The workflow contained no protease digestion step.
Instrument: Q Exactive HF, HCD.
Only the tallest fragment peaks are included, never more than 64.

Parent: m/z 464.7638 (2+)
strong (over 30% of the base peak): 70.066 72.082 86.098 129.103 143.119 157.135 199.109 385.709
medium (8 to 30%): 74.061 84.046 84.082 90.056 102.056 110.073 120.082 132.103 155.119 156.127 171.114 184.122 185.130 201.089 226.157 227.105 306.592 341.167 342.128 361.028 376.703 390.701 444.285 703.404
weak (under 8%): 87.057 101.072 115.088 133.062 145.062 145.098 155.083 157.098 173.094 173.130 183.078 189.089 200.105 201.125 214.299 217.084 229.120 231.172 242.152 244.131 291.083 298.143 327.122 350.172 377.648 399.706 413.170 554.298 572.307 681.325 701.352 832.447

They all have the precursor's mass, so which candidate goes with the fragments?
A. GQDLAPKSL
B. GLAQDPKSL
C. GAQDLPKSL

It is B, GLAQDPKSL. The matched b and y ions number 2 for A, 4 for B and 2 for C.

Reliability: confident, 98%
What each peak is: 132.103 (y1+ +L), 444.285 (y4+ +PKS), 171.114 (b2+ +GL), 242.152 (b3+ +A), 201.125 (y2-H2O+), 390.701 (b8-NH3++), 143.119 (a2+), 70.066 (P immonium), 84.046 (Q-NH3 immonium), 84.082 (K-NH3 immonium), 86.098 (L/I immonium), 101.072 (Q immonium)